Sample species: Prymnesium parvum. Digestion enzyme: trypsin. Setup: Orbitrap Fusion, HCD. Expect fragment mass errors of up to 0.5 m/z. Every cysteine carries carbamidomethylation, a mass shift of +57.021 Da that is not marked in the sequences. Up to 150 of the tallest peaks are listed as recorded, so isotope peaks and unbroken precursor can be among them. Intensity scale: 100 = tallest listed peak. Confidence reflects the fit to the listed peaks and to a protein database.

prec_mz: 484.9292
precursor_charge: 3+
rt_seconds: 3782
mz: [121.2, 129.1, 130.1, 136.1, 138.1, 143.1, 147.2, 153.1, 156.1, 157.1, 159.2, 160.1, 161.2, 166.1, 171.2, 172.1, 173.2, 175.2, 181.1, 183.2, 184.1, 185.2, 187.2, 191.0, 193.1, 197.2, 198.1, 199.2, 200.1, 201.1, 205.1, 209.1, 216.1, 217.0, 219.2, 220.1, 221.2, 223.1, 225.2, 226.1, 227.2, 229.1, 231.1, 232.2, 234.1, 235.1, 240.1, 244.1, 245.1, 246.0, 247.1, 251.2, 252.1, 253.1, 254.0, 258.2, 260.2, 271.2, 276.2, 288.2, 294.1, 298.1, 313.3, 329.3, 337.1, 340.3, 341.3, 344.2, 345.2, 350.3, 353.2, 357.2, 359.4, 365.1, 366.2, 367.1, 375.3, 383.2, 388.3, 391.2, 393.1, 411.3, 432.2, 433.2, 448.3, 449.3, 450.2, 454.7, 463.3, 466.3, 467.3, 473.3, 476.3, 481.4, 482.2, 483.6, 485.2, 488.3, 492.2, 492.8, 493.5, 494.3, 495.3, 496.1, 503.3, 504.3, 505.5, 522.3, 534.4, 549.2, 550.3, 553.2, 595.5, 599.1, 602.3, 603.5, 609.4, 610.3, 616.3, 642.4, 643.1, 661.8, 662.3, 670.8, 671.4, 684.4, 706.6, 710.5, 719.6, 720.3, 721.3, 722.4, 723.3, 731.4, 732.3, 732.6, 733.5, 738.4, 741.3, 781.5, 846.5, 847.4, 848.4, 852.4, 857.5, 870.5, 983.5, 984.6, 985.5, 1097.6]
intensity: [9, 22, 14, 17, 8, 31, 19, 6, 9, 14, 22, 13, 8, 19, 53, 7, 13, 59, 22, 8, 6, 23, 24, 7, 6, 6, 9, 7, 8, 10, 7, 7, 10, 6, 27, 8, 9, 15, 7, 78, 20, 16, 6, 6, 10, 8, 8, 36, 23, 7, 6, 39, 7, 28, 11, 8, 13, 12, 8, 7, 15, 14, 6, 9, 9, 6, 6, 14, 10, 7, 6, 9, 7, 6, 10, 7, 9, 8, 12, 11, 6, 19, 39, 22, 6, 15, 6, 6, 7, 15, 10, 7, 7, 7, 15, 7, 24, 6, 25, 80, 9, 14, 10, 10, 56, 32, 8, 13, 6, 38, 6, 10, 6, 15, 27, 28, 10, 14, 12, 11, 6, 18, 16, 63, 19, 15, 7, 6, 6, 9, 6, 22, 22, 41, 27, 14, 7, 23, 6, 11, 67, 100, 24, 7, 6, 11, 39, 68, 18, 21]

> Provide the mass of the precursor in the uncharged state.
1451.766 Da; that is (m/z − 1.00728) times 3.

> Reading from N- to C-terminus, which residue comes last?
The residue is arginine (R).

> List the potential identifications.
1. IGSVLHDEVAGSLR - high, 99%

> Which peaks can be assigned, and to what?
[(143.1, "a2"), (153.1, "b2-H2O"), (171.2, "b2"), (175.2, "y1"), (240.1, "b3-H2O"), (258.2, "b3"), (271.2, "y2-NH3"), (288.2, "y2"), (357.2, "b4 or y3-H2O"), (366.2, "y7^2+ or y10^3+"), (375.3, "y3"), (432.2, "y4"), (492.2, "y9^2+"), (503.3, "y5"), (549.2, "y10^2+"), (670.8, "y13^2+"), (722.4, "b7"), (731.4, "y7"), (846.5, "y8"), (983.5, "y9")]

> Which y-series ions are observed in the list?
y1, y2, y3, y4, y5, y7, y8, y9, y10 and y13.

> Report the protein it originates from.
Uncharacterized protein (AB1Y20_005371, A0AB34J5M2), residues 49 to 62.

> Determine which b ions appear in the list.
b2, b3 and b7.